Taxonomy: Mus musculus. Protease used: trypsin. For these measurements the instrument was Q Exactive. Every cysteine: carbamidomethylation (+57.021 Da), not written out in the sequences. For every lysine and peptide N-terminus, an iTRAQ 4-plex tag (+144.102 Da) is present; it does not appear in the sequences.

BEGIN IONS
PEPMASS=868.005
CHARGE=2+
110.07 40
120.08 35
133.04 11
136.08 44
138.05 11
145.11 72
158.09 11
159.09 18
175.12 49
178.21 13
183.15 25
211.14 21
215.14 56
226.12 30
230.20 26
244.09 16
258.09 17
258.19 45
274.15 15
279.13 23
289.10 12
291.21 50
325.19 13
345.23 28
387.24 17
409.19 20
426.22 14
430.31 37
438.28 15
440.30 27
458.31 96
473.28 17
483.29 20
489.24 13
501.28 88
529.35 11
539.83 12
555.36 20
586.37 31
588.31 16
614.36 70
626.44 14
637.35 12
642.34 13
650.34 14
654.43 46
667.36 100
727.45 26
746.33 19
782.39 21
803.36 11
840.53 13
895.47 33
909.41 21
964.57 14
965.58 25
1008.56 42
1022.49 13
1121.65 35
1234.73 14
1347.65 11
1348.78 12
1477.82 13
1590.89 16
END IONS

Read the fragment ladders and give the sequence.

At charge 2+, a precursor m/z of 868.005 gives a neutral mass of 1733.995 Da.

y-ion ladder, read starting at the C-terminus, from H2O plus a proton (19.018):
y1 175.12: +156.10 = R
y3 426.22: +251.10 = a gap that may be H + N (this step gives no order)
y5 667.36: +241.14 = a gap that may be L/I + Q (this step gives no order)
y6 782.39: +115.03 = D
y7 895.47: +113.08 = L/I
y8 1008.56: +113.09 = L/I
y9 1121.65: +113.09 = L/I
y10 1234.73: +113.08 = L/I
y11 1348.78: +114.05 = N
y12 1477.82: +129.04 = E
Between the last y ion and the whole peptide (MH+): 257.18 = L/I with the terminal +144.10

b ladder, read from the N-terminal end, beginning with a proton (1.007):
b1 258.19: +257.18 = L/I with the terminal +144.10
b2 387.24: +129.05 = E
b3 501.28: +114.04 = N
b4 614.36: +113.08 = L/I
b5 727.45: +113.09 = L/I
b6 840.53: +113.08 = L/I

These singly charged ions give only part of the sequence: LENLLLLD(241.14 Da)(251.10 Da)R. L is written for L/I.

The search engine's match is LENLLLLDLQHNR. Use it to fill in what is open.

The gap of 241.14 is LQ, calculated 241.143.
The gap of 251.10 is HN, calculated 251.102.
The peptide's calculated mass is 1733.991 Da.

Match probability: 0.99
Marked peaks:
- imm(H), 110.07
- intact tag, 145.11
- y_1-NH3, 158.09
- y_1, 175.12
- a_1, 230.20
- int EN, 244.09
- b_1, 258.19
- b_2, 387.24
- y_3-NH3, 409.19
- y_3, 426.22
- a_3, 473.28
- b_3, 501.28
- a_4, 586.37
- b_4, 614.36
- y_5-NH3, 650.34
- y_5, 667.36
- b_5, 727.45
- y_6, 782.39
- b_6, 840.53
- y_7, 895.47
- y_8, 1008.56
- y_9, 1121.65
- y_10, 1234.73
- y_11, 1348.78
- y_12, 1477.82